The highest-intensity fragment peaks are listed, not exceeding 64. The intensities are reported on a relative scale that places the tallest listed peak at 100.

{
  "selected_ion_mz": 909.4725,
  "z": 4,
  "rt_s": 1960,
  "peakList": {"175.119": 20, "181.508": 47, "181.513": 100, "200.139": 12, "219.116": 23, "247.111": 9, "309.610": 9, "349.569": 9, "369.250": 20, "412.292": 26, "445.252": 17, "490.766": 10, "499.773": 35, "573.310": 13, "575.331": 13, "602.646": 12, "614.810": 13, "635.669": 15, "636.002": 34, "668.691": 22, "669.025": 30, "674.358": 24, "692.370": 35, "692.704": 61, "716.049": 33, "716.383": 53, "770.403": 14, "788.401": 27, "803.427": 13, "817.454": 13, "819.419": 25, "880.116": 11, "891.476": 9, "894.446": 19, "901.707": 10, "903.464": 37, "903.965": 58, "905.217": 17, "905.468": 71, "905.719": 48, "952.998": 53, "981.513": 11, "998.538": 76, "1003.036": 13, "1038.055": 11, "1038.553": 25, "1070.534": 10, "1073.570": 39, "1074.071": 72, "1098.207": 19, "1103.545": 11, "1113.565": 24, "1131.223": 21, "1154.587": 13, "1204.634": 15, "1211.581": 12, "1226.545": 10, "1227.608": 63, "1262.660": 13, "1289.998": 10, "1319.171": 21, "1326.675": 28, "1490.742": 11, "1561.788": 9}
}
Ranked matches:
1. AKLVPAVRPEDMSQDPAVVAAYVNDPLNTQGNVR	99%
Modified residues: none
Mass error: +1.0 ppm
Bond coverage: 17 of 33
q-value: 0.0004
Protein's organism: Chlamydomonas reinhardtii
Observed mass: 3633.861 Da
Peaks accounted for: 175.12 -> y1; 200.14 -> b2; 412.29 -> b4; 445.25 -> y4; 490.77 -> y9-H2O++; 499.77 -> y9++; 573.31 -> y5; 602.65 -> b17+++; 635.67 -> b18+++; 636.00 -> b18+++ isotope; 668.69 -> b19+++; 669.03 -> b19+++ isotope; 674.36 -> y6; 692.37 -> b20+++; 692.70 -> b20+++ isotope; 716.05 -> b21+++; 716.38 -> b21+++ isotope; 770.40 -> b22+++; 788.40 -> y7; 803.43 -> b23+++; 819.42 -> b15++; 903.46 -> b17++; 903.97 -> b17++ isotope; 905.22 -> parent-NH3++++; 905.47 -> parent-NH3++++ isotope; 905.72 -> parent-NH3++++ 2nd isotope; 953.00 -> b18++; 981.51 -> y9-NH3; 998.54 -> y9; 1038.06 -> b20++; 1038.55 -> b20++ isotope; 1073.57 -> b21++; 1074.07 -> b21++ isotope; 1113.57 -> y10; 1204.63 -> b23++; 1227.61 -> y11; 1319.17 -> b25++; 1326.68 -> y12

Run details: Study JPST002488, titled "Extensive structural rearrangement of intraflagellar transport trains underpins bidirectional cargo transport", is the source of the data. Taxon: Chlamydomonas reinhardtii. Sample details: strain: CC-4422 (dhc1b-3, mt+); genotype: dhc1b-3 temperature-sensitive dynein-2 heavy chain mutant; material: cilia; treatment: 34 °C for 10 hours, in situ DSSO cross-linking; medium: Tris-acetate-phosphate (TAP); extract: DSSO cross-linked peptides, size exclusion chromatography fraction; fraction: SEC A4. Cleavage enzyme: trypsin. The instrument was Orbitrap Eclipse.